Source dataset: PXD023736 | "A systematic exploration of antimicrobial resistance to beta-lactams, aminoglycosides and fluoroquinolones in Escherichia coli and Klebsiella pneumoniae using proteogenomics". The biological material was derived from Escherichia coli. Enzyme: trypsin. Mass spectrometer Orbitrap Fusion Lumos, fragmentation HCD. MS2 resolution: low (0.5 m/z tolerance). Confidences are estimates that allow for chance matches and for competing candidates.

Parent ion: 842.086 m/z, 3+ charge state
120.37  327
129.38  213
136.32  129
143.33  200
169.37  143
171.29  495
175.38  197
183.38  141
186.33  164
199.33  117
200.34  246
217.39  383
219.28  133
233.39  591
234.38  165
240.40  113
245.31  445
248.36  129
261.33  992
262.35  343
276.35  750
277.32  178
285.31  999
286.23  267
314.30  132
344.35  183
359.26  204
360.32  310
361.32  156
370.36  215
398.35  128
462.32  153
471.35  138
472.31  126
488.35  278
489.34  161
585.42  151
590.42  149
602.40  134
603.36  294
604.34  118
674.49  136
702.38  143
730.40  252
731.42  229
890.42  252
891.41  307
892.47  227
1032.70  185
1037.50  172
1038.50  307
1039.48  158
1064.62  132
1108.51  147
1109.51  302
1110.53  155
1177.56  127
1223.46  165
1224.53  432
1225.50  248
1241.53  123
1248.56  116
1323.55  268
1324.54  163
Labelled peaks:
462.32	y4
590.42	y5
1241.53	y11
1177.56	y22(2+)
171.29	b2
285.31	b3
398.35	b4
1223.46	y11-H2O
1224.53	y11-NH3
248.36	y2 or b5(2+)
120.37	Imm-F
1225.50	y11-NH3 13C
Suggested sequence: VANLPFVGSDVLASAAC(+57.02)M(+15.99)DKDVTK
Chance of being right: 90%
Elemental formula: C108H178N28O37S2 | Theoretical neutral mass: 2523.2349 Da | Intensity explained: 22% | Bond coverage: 6 of 23 | Source protein: D-alanine--D-alanine ligase A (ddlA, P0A6J9) | Protein positions: 122-145 | Taxon: Escherichia coli | Order taken from the database: V1-A2, P5-A13, S14-D19, D21-K24